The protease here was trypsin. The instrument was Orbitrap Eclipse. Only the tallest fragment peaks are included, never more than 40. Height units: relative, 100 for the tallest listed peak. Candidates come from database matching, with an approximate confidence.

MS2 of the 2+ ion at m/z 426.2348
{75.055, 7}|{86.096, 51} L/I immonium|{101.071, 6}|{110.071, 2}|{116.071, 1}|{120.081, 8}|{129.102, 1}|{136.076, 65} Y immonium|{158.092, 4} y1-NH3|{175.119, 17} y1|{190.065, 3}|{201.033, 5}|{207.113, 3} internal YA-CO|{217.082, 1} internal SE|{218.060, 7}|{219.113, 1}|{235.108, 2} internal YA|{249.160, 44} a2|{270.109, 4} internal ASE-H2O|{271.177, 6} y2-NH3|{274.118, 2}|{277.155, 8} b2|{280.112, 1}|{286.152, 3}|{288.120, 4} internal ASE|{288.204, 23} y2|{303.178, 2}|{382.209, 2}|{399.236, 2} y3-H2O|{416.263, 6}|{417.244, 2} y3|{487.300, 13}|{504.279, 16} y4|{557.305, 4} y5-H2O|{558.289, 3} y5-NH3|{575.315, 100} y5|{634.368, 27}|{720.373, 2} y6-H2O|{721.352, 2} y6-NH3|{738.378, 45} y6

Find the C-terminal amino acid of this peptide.
The residue is arginine (R).

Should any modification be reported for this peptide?
No reportable modification.

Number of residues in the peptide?
7 residues long.

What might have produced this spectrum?
LYASELR
Reliability: 99%